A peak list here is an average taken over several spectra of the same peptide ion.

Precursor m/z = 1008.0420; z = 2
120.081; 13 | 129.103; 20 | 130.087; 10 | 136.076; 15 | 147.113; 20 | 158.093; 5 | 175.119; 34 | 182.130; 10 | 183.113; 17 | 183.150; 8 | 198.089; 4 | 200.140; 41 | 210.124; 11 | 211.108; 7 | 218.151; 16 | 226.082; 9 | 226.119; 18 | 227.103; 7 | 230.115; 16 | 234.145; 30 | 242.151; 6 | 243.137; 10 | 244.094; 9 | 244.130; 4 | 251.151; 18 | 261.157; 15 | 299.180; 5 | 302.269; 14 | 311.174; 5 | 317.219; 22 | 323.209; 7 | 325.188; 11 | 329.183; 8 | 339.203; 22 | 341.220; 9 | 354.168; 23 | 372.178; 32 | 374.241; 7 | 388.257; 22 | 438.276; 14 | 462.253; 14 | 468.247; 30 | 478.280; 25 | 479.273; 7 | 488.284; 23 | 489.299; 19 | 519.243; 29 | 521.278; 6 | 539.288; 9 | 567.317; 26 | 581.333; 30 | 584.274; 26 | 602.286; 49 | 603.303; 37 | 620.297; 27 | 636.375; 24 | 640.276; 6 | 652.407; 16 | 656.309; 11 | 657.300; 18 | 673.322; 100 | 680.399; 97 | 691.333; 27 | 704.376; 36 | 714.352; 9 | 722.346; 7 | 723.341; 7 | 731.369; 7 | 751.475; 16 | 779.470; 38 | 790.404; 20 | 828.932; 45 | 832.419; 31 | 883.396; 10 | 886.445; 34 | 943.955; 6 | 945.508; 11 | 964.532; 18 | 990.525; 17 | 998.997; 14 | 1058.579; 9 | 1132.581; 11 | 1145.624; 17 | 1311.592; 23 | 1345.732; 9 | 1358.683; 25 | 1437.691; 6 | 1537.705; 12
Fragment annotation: y1-H2O = 129.103 | y1-NH3 = 130.087 | y1 = 147.113 | a2 = 200.140 | b2-H2O = 210.124 | b2-NH3 = 211.108 | y2-NH3 = 244.130 | y2 = 261.157 | internal-INT-H2O = 311.174 | b3-H2O = 323.209 | internal-INT = 329.183 | b3 = 341.220 | y3 = 374.241 | y4 = 488.284 | b5-NH3 = 539.288 | y6 = 731.369 | y15-H2O++ = 828.932 | y7 = 832.419 | y8 = 945.508 | y9 = 1058.579 | y10 = 1145.624 | y12 = 1345.732
Likeliest peptide: QVINTNSLSLITQN(+0.98)NINK (good)
Modifications: deamidation on N14
Chemical formula: C85H147N25O31
Calculated monoisotopic mass: 2014.0695 Da
Organism: Escherichia coli

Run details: The sample material stems from Escherichia coli. Peptide fragmentation: HCD.